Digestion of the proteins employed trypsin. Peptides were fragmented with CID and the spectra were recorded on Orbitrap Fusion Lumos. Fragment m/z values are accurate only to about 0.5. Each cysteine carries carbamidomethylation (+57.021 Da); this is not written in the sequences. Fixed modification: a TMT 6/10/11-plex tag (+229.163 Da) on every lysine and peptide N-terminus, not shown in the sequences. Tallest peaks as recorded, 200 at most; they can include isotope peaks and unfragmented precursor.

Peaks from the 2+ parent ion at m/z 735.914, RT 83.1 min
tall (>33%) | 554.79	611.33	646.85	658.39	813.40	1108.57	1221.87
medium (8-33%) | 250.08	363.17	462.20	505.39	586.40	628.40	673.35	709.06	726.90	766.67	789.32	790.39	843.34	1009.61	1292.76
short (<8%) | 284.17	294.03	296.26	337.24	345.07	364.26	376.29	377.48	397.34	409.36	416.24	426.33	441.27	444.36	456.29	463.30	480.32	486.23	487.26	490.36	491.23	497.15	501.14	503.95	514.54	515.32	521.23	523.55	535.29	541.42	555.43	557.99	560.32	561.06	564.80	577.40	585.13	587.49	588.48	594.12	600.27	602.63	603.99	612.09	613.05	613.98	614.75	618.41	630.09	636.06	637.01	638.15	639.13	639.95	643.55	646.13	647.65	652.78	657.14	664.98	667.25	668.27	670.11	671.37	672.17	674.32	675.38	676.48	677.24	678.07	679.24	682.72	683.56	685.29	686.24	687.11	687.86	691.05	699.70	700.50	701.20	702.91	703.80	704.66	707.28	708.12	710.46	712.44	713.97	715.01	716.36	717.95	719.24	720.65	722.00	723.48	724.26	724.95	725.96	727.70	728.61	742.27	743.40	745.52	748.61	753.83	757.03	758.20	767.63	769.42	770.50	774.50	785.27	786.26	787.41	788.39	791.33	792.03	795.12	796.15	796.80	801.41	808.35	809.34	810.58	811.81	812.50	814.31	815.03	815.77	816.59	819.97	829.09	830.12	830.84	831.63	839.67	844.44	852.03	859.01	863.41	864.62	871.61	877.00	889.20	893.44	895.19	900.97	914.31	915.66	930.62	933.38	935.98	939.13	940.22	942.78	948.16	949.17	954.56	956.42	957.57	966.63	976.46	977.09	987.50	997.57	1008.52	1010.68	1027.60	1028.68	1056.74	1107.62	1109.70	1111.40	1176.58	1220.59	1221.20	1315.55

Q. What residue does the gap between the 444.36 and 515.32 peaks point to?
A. The gap equals 70.96 and corresponds to alanine (A), which has a residue mass of 71.04.

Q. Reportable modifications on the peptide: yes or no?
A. No, none to report.

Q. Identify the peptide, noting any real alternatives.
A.
  DVALGQPVVLAC (near certain)

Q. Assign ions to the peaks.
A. 250.08 y2 | 363.17 y3 | 364.26 y3 13C | 444.36 b2 | 462.20 y4 | 463.30 y4 13C | 515.32 b3 | 628.40 b4 | 658.39 y6 | 726.90 parent-H2O++ | 769.42 y7-NH3 | 770.50 y7-NH3 13C | 813.40 b6 | 814.31 b6 13C | 843.34 y8 | 844.44 y8 13C | 956.42 y9 | 957.57 y9 13C | 1009.61 b8 | 1010.68 b8 13C | 1027.60 y10 | 1028.68 y10 13C | 1108.57 b9 | 1109.70 b9 13C | 1221.87 b10 | 1292.76 b11

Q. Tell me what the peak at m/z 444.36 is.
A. At m/z 444.36 the ion is b2, which denotes the first 2 residues (DV), charge 1+.

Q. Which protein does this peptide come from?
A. Probable gluconokinase (Idnk, Q8R0J8), residues 72 to 83.